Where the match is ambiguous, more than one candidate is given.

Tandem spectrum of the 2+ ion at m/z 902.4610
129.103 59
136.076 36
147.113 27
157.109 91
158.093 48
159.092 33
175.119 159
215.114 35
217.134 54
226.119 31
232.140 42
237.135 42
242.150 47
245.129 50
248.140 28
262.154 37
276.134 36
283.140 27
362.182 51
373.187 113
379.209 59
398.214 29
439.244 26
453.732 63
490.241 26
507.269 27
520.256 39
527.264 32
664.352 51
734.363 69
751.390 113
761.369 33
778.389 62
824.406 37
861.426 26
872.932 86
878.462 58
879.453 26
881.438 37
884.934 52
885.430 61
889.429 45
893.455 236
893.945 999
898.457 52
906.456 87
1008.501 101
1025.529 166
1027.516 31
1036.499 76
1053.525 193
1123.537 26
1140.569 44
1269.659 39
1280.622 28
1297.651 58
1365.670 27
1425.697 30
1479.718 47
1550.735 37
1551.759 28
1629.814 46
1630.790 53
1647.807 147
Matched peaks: 175.119 (y1), 232.140 (y2), 379.209 (y3), 507.269 (y4), 751.390 (y6), 898.457 (y7), 1140.569 (y9), 1365.670 (y11), 1479.718 (y13), 1550.735 (y14), 1647.807 (y15), 824.406 (y15²⁺), 439.244 (b5), 664.352 (b7), 778.389 (b8), 906.456 (b9), 453.732 (b9²⁺), 1053.525 (b10), 527.264 (b10²⁺), 1297.651 (b12), 1425.697 (b13), 1629.814 (b15), 157.109 (y1-H2O), 158.093 (y1-NH3), 215.114 (y2-NH3), 362.182 (y3-NH3), 490.241 (y4-NH3), 734.363 (y6-NH3), 881.438 (y7-NH3), 1123.537 (y9-NH3), 1630.790 (y15-NH3), 237.135 (b2-NH3), 761.369 (b8-NH3), 889.429 (b9-NH3), 1036.499 (b10-NH3), 1280.622 (b12-NH3), 878.462 (a9), 1025.529 (a10), 1269.659 (a12), 893.455 (precursor-H2O²⁺), 893.945 (precursor-NH3²⁺), 217.134 (internal-FP-CO), 226.119 (internal-PQ), 245.129 (internal-FP), 248.140 (internal-QF-CO), 276.134 (internal-QF), 283.140 (internal-GPQ), 373.187 (internal-QFP), 520.256 (internal-QFPF)
Top hit: RPAGGPQNQFPFQFGR
Match confidence: 0.99
Chemical formula: C82H118N26O21; Matched intensity: 85%; Bond coverage: 12 of 15; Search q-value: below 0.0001; Protein: AT-rich interactive domain-containing protein 1A (ARID1A, O14497); Protein's organism: Homo sapiens; Stretches of unproven order: P6-Q7, P11-F12

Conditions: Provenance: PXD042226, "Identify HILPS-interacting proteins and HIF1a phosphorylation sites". The biological source of the sample is Homo sapiens. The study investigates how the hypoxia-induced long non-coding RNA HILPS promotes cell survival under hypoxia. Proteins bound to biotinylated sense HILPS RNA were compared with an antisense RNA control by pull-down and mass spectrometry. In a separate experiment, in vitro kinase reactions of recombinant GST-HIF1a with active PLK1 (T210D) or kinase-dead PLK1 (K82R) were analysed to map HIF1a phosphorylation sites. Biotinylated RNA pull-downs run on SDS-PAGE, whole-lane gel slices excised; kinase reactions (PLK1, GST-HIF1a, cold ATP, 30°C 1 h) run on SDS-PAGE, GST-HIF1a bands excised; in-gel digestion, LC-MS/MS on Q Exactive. The proteins had been digested by trypsin. Instrument: Q Exactive; fragmentation: HCD.